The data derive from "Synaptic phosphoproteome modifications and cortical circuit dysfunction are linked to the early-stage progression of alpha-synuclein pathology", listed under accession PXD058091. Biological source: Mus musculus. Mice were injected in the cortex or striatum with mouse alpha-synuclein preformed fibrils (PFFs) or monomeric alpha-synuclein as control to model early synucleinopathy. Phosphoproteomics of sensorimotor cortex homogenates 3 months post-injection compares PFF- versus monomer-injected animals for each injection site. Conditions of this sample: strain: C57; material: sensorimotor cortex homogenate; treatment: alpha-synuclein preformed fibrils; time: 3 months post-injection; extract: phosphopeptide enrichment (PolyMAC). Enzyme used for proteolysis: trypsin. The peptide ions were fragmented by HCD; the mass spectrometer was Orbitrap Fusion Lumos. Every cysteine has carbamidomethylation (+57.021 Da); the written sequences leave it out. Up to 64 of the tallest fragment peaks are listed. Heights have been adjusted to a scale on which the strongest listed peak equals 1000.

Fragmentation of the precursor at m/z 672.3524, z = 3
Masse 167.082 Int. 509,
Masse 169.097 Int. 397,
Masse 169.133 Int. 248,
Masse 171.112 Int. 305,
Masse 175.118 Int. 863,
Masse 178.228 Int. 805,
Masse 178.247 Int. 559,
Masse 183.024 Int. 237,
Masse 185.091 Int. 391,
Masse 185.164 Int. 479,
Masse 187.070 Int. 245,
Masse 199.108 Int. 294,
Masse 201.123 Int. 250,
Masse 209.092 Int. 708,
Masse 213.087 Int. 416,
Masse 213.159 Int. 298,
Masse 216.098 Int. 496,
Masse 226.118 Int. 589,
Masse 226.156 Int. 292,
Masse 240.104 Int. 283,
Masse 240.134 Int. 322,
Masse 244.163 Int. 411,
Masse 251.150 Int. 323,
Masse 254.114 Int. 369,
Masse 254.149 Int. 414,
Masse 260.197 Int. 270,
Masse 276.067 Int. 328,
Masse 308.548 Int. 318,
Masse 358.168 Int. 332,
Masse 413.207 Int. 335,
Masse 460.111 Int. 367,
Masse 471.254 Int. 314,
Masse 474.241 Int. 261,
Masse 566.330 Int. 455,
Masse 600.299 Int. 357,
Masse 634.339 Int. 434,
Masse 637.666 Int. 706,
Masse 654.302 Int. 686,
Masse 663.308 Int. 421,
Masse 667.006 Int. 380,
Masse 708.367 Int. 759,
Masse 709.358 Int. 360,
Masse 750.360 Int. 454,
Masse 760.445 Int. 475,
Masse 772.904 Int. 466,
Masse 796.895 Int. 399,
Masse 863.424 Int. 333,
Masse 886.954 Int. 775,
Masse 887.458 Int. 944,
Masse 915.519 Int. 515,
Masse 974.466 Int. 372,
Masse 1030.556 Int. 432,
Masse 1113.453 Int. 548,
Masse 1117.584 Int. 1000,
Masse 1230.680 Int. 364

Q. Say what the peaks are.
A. 915.519 = y7+, 1030.556 = y8+ +D, 1117.584 = y9+ +S, 1230.680 = y10+ +L, 708.367 = y12++ +GQ, 772.904 = y13++ +E, 886.954 = y15++ +DL, 634.339 = y16+++ +K, 358.168 = b3+ +NKD, 471.254 = b4+ +L, 600.299 = b5+ +E, 226.118 = b2-NH3+, 663.308 = b12-NH3++, 887.458 = y15++ 13C

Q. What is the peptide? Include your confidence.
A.
  NKDLEGQLSDLEQRLEK: 0.99